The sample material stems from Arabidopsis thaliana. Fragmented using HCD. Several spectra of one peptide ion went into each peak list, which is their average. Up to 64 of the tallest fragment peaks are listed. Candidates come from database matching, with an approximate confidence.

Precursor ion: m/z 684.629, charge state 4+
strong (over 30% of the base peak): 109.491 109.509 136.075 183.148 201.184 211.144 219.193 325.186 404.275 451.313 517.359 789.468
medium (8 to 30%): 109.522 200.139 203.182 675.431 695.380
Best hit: (itraq8)-VLSANPLAPLNIEC(cam)LMDEK(itraq8)
Confidence in the match: fairly high, 90%
PTMs: an iTRAQ 8-plex tag on the N-terminus, carbamidomethylation on C14 and an iTRAQ 8-plex tag on K19
Explained intensity: 63%
Protein: Heat shock 70 kDa protein 14 (HSP70-14, Q9S7C0)
Location: 274-292
Protein's organism: Arabidopsis thaliana
Order not shown by the fragments: S3-A4, P6-M16, D17-E18
Marked peaks: 183.148 [int PL-CO]; 211.144 [int PL]; 325.186 [int NPL]; 404.275 [b1]; 451.313 [y1]; 517.359 [b2]; 675.431 [b4]; 695.380 [y3]; 789.468 [b5]